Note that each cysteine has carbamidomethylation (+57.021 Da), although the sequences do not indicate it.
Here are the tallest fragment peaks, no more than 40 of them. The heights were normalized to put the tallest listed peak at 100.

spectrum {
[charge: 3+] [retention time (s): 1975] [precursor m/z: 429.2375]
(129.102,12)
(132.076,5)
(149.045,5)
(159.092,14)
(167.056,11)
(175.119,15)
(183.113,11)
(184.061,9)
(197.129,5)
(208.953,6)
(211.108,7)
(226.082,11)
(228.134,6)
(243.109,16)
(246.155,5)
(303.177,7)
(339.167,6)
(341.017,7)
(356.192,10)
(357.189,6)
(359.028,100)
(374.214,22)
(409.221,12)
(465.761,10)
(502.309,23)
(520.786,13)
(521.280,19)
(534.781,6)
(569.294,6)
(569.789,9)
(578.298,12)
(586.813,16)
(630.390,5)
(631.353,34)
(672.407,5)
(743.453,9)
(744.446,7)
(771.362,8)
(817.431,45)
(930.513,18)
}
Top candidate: LNQLWEKAQR, 0.99
Mass error: -2.5 ppm; Explained intensity: 56%; Taxon: Homo sapiens; Residues the ladder does not order: none
Fragment ions:
175.12 → y1
303.18 → y2
374.21 → y3
502.31 → y4
631.35 → y5
817.43 → y6
409.22 → y6++
930.51 → y7
465.76 → y7++
586.81 → y9++
228.13 → b2
356.19 → b3
357.19 → y3-NH3
520.79 → y8-H2O++
521.28 → y8-NH3++
578.30 → y9-NH3++
211.11 → b2-NH3
339.17 → b3-NH3
243.11 → internal-NQ
159.09 → imm. W

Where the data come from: The biological material was derived from Homo sapiens. enzyme=trypsin. Fragmentation was done with HCD.